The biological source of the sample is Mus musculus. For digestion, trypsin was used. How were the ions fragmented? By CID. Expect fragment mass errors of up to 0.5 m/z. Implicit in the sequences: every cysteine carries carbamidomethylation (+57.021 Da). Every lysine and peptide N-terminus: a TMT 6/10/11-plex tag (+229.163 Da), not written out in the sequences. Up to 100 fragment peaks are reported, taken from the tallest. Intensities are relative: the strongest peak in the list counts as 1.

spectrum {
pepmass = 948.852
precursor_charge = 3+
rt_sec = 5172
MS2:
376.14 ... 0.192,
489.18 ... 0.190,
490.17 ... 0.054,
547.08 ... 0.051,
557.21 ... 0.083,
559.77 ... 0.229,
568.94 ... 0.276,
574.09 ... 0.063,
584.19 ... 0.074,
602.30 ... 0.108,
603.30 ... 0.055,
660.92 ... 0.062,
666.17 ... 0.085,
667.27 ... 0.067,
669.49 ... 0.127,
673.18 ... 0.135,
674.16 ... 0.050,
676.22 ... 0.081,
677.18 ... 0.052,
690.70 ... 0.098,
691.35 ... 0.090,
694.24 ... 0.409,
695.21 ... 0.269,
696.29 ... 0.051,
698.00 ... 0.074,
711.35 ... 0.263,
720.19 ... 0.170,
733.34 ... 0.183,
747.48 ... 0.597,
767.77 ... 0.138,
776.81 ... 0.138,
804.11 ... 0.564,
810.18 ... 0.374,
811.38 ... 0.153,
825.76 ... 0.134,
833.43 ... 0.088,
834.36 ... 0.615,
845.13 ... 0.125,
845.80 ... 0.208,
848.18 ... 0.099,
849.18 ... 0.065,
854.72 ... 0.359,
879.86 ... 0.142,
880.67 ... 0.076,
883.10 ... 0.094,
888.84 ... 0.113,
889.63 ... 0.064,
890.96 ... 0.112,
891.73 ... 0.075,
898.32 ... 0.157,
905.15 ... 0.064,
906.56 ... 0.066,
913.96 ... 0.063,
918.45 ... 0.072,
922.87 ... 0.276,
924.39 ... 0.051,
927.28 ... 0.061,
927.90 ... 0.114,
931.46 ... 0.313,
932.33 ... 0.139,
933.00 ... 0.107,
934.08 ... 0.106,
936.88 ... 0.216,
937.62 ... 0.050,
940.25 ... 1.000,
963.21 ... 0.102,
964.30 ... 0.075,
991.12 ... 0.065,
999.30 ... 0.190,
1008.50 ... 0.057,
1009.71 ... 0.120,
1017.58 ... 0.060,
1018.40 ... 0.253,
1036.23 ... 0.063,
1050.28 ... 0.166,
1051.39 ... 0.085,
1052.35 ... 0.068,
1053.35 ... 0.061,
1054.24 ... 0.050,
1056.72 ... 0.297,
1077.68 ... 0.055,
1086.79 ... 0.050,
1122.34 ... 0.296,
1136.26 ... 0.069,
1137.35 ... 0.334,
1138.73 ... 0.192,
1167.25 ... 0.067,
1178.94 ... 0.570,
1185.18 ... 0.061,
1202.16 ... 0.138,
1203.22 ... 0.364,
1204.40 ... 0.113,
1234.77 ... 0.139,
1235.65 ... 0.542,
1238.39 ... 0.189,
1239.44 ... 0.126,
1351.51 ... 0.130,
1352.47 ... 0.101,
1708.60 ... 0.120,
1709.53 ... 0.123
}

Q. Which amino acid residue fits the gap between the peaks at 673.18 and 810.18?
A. Gap: 137.00 | Match: histidine (H) | Residue mass: 137.06

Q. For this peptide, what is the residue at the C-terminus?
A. Lysine [K].

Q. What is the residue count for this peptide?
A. It contains 21 residues.

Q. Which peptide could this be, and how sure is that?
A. CIAVHPTQPFILTSSDDMLIK
Assignment confidence: confident

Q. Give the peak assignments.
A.
376.14,y(1)
489.18,y(2)
602.30,y(3)
733.34,y(4)
848.18,y(5)
963.21,y(6)
1050.28,y(7)
1137.35,y(8)
1238.39,y(9)
1351.51,y(10)
676.22,y(10)^2
1708.60,y(13)
1018.40,y(16)^2
574.09,b(3)
673.18,b(4)
810.18,b(5)
1008.50,b(7)
690.70,b(10)^2
747.48,b(11)^2
804.11,b(12)^2
898.32,b(14)^2
999.30,b(16)^2
1056.72,b(17)^2
1122.34,b(18)^2
1178.94,b(19)^2
584.19,y(3)-18
888.84,b(14)-18^2
568.94,b(8)^2 or y(8)^2
854.72,y(13)^2 or b(13)^2
490.17,y(2)+i
603.30,y(3)+i
674.16,b(4)+i
811.38,b(5)+i
849.18,y(5)+i
964.30,y(6)+i
1051.39,y(7)+i
1239.44,y(9)+i
1352.47,y(10)+i
1709.53,y(13)+i

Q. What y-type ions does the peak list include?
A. y1, y2, y3, y4, y5, y6, y7, y8, y9, y10, y13 and y16.

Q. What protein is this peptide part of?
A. Coatomer subunit beta' (Copb2, O55029), residues 104 to 124.

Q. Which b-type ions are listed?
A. b3, b4, b5, b7, b10, b11, b12, b14, b16, b17, b18 and b19.